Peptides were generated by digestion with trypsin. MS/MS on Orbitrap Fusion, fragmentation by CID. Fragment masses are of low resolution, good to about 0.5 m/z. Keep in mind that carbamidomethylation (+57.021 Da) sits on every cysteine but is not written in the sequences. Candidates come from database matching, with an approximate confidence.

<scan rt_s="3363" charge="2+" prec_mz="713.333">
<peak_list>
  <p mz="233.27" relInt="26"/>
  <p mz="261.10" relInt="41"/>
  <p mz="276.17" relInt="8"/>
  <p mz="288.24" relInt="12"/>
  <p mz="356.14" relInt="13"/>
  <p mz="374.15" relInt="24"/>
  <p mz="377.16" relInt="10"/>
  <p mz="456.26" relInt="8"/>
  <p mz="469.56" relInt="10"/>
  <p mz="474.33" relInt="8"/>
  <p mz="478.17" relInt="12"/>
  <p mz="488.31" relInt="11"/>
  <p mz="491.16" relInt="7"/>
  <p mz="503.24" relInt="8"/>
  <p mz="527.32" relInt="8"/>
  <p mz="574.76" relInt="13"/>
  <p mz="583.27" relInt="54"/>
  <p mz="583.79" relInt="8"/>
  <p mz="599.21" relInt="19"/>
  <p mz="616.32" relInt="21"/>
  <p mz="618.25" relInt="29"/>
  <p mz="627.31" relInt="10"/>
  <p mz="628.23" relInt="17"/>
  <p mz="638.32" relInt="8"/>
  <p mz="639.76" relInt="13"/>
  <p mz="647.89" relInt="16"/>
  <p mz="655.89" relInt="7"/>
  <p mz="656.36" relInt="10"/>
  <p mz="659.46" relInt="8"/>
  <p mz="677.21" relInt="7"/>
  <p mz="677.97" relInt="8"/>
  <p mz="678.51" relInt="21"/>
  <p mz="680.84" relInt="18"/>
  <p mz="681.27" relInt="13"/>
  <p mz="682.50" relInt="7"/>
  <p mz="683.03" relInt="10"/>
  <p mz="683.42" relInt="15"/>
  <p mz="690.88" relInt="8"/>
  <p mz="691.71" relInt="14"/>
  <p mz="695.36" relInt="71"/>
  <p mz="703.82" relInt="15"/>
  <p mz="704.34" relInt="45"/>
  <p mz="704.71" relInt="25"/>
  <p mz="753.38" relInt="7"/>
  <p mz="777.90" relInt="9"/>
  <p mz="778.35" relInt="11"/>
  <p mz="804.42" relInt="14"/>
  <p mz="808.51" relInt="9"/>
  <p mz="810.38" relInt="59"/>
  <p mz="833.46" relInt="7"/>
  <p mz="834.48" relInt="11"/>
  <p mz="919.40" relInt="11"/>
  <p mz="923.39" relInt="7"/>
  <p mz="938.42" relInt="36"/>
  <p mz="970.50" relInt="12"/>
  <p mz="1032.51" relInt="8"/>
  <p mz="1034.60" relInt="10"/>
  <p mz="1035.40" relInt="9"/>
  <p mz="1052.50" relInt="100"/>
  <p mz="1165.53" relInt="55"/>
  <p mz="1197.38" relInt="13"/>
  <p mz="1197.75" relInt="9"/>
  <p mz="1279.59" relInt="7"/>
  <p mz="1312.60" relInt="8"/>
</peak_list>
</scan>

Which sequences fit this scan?
FLLNQDGCTTEK [almost certain, 99%]

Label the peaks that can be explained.
233.27 -> a2+; 261.10 -> b2+; 276.17 -> y2+; 374.15 -> b3+; 377.16 -> y3+; 478.17 -> y4+; 488.31 -> b4+; 583.27 -> y10++; 616.32 -> b5+; 638.32 -> y5+; 639.76 -> y11++; 677.21 -> y6-H2O+; 695.36 -> y6+; 704.34 -> precursor-H2O++; 810.38 -> y7+; 938.42 -> y8+; 1032.51 -> b9-NH3+; 1052.50 -> y9+; 1165.53 -> y10+; 1279.59 -> b11+

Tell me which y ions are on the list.
y2, y3, y4, y5, y6, y7, y8, y9, y10 and y11.

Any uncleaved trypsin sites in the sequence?
No.